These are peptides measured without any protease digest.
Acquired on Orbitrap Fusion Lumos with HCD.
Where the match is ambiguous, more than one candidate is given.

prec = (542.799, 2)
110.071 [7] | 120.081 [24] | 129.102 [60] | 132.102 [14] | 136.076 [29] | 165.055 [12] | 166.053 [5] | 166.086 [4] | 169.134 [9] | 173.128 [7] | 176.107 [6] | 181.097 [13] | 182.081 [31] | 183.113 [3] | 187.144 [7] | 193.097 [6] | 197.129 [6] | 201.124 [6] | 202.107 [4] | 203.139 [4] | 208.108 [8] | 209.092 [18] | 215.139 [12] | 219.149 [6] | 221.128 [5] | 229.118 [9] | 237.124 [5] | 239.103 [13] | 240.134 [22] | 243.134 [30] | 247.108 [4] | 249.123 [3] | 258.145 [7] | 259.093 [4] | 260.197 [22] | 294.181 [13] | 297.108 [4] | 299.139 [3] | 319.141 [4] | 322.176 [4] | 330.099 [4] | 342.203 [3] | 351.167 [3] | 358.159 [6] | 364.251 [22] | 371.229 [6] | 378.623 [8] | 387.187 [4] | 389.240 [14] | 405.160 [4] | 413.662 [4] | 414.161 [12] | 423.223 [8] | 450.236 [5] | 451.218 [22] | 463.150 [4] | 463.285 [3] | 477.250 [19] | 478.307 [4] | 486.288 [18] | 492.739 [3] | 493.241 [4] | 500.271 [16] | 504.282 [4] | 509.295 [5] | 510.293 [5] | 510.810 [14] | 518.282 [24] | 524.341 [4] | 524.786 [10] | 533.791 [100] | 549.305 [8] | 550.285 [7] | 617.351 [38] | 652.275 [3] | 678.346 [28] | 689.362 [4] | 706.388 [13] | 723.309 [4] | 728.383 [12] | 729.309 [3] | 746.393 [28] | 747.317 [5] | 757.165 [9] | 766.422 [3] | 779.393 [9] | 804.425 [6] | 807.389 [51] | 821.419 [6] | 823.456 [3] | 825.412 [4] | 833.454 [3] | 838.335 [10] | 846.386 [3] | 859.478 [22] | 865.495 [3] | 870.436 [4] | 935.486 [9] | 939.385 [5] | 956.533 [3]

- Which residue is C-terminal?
  L/I, that is, leucine or isoleucine.

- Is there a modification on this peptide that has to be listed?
  Modifications to report: none.

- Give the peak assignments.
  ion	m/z
y1+	132.10
y2+	260.20
y3+	389.24
y4+	518.28
y5+	617.35
y6+	746.39
y7+	859.48
y8+	956.53
b8++	477.25
y3-H2O+	371.23
y4-H2O+	500.27
y6-H2O+	728.38
b2-H2O+	208.11
b2-NH3+	209.09
b3-NH3+	322.18
b4-H2O+	450.24
b4-NH3+	451.22
b5-H2O+	549.31
b5-NH3+	550.29
b6-H2O+	678.35
b7-H2O+	807.39
b8-H2O+	935.49
precursor-H2O++	533.79
int. EV-CO	201.12
int. LE-CO	215.14
int. EV	229.12
int. EK-H2O	240.13
int. LE	243.13
int. EK	258.15
int. EE	259.09
int. LEV	342.20
int. EVE	358.16
int. EEK	387.19

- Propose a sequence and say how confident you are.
  QPLEVEEKL
Chance of being right: 99%

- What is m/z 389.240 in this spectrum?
  The peak at m/z 389.240 is the ion y3+, which here means the last 3 residues (EKL), charge 1+.

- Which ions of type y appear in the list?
  y1, y2, y3, y4, y5, y6, y7 and y8.

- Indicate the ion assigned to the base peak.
  Ion precursor-H2O++ is the peak at m/z 533.791: the whole peptide after loss of water.